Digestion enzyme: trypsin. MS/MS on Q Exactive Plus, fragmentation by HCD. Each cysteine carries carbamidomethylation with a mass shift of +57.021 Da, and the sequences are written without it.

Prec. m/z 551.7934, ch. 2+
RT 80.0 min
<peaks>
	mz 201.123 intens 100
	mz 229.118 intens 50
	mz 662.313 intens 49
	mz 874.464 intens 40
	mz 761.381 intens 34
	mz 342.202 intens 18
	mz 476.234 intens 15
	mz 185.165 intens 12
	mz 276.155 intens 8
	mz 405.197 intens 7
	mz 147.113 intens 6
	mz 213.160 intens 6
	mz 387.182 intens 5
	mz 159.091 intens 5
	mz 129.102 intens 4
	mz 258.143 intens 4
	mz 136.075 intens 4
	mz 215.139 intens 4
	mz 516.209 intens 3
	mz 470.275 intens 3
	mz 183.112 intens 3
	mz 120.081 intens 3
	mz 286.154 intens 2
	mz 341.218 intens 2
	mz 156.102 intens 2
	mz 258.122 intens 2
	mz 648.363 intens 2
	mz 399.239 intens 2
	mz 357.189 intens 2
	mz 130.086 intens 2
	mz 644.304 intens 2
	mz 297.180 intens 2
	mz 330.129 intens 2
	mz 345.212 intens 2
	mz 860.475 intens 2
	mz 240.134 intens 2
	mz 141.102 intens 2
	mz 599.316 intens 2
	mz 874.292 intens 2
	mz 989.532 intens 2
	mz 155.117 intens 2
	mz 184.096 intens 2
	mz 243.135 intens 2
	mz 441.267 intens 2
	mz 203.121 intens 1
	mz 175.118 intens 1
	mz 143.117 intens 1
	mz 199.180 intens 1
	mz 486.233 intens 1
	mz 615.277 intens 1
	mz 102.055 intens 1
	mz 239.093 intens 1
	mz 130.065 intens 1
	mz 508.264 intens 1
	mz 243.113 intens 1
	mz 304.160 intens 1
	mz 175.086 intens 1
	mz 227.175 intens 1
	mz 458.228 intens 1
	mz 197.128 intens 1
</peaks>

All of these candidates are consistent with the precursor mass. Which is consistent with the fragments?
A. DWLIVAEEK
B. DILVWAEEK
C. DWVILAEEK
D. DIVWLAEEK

It's B: DILVWAEEK. The counts of b and y ions that match are 4 for A, 10 for B, 4 for C and 6 for D.

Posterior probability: 0.99
Assigned peaks: {"y_1": 147.113, "y_2": 276.155, "y_3": 405.197, "y_4": 476.234, "y_5": 662.313, "y_6": 761.381, "y_7": 874.464, "b_2": 229.118, "b_3": 342.202, "b_4": 441.267, "y_1-H2O": 129.102, "y_1-NH3": 130.086, "y_2-H2O": 258.143, "y_4-H2O": 458.228, "y_5-H2O": 644.304, "a_2": 201.123, "int LV-CO": 185.165, "int IL-CO": 199.180, "int LV": 213.160, "int IL": 227.175, "int WA": 258.122, "int VW": 286.154, "int AEE": 330.129, "int VWA": 357.189, "int LVW": 399.239, "int LVWA": 470.275, "int VWAE": 486.233, "int WAEE": 516.209, "imm E": 102.055, "imm W": 159.091}